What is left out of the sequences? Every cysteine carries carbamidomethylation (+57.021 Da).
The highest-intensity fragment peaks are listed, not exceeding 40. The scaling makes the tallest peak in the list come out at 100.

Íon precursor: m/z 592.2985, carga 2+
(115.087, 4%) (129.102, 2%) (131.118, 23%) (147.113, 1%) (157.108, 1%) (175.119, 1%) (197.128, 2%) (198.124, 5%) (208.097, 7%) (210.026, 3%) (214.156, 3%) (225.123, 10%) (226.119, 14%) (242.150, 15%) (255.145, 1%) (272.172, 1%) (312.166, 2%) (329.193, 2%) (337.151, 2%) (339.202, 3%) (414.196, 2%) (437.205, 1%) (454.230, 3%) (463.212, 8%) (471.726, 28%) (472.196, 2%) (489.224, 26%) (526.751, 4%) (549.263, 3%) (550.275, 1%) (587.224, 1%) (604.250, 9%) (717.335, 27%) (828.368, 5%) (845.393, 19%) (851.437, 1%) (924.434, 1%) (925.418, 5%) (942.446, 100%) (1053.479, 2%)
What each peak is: y1+ at 175.12, y2+ at 272.17, y3+ at 329.19, y4+ at 489.22, y5+ at 604.25, y6+ at 717.34, y7+ at 845.39, y8+ at 942.45, y8++ at 471.73, b2+ at 242.15, b3+ at 339.20, y1-H2O+ at 157.11, y2-NH3+ at 255.15, y3-NH3+ at 312.17, y4-NH3+ at 472.20, y5-NH3+ at 587.22, y7-NH3+ at 828.37, y7-H2O++ at 414.20, y8-H2O+ at 924.43, y8-NH3+ at 925.42, y8-NH3++ at 463.21, y9-NH3+ at 1053.48, y9-H2O++ at 526.75, b2-NH3+ at 225.12, a2+ at 214.16, internal QP-CO at 198.12, internal QP at 226.12, internal PQLD at 454.23
Peptide: LQPQLDCGPR
ID confidence: 99%
Alternative assignments: n/a
Formula: C49H82N16O16S | Theoretical neutral mass: 1182.5815 Da | Intensity explained: 86% | Cleavages seen: 8 of 9 | Protein match: Pancreatic secretory granule membrane major glycoprotein GP2 (GP2, P55259) | Neutral mass: 1182.582 Da

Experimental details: The sample was sourced from Homo sapiens. Recorded for this sample: clinical group: histologically normal; time: adult; material: pancreas; extract: basic reversed-phase peptide fractionation; method: basic reversed-phase fractionation, LTQ Orbitrap Elite; fraction: 02. These are HCD spectra.